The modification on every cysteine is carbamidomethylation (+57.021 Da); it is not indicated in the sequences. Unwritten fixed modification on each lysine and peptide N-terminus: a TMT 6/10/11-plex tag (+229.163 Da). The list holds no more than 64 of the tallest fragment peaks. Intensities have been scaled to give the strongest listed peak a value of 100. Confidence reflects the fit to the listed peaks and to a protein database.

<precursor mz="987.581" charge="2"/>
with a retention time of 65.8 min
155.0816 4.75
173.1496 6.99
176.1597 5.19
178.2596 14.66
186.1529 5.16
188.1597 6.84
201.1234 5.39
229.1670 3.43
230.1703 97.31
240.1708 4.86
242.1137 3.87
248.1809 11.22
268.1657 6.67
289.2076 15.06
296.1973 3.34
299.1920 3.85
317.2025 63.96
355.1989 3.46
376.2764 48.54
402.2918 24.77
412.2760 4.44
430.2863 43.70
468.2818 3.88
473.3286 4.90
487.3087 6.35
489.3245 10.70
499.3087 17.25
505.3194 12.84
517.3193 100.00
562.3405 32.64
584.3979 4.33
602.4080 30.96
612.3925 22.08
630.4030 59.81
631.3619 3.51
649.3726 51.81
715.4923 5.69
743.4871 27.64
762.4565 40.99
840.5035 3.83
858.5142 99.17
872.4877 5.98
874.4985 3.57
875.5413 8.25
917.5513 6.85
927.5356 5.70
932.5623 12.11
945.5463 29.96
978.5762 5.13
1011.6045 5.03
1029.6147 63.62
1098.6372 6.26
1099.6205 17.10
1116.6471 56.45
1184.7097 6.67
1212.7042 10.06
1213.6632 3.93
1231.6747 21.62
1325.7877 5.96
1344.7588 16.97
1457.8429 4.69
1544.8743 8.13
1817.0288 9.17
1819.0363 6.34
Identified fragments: 376.2764 = y(1) +K | 505.3194 = y(2) +E | 562.3405 = y(3) +G | 649.3726 = y(4) +S | 762.4565 = y(5) +L | 875.5413 = y(6) +I | 932.5623 = y(7) +G | 1029.6147 = y(8) +P | 1116.6471 = y(9) +S | 1231.6747 = y(10) +D | 1344.7588 = y(11) +I | 1457.8429 = y(12) +I | 1544.8743 = y(13) +S | 317.2025 = b(1) +S | 430.2863 = b(2) +I | 517.3193 = b(3) +S | 630.4030 = b(4) +I | 743.4871 = b(5) +I | 858.5142 = b(6) +D | 945.5463 = b(7) +S | 1099.6205 = b(9) +PG | 1212.7042 = b(10) +I | 1325.7877 = b(11) +L | 487.3087 = y(2)-H2O | 631.3619 = y(4)-H2O | 1011.6045 = y(8)-H2O | 1098.6372 = y(9)-H2O | 1213.6632 = y(10)-H2O | 412.2760 = b(2)-H2O | 499.3087 = b(3)-H2O | 612.3925 = b(4)-H2O | 840.5035 = b(6)-H2O | 927.5356 = b(7)-H2O | 289.2076 = a(1) | 402.2918 = a(2) | 489.3245 = a(3) | 602.4080 = a(4) | 715.4923 = a(5) | 917.5513 = a(7) | 1184.7097 = a(10) | 978.5762 = prec-H2O^2 | 155.0816 = int PG | 201.1234 = int IS | 242.1137 = int SPG | 268.1657 = int PGI | 355.1989 = int SPGI | 468.2818 = int PGILS | 230.1703 = cleaved tag
Putative peptide: SISIIDSPGILSGEK (very strong)
PTMs: only the fixed ones; Elemental formula: C82[13C]8H154N18[15N]2O28; Theoretical neutral mass: 1973.1451 Da; Share of listed intensity explained: 92%; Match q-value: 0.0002; Observed mass: 1973.147 Da

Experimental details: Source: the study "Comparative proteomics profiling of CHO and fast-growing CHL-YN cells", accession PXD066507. The origin of the sample is Cricetulus griseus. Sample conditions: tmt channels: CHO-K1-IgG cells, CHL-YN-IgG cells, lung tissue (triplicates); fraction: 12. The sample was digested using trypsin. MS2 spectra: HCD, acquired on Orbitrap Fusion Lumos.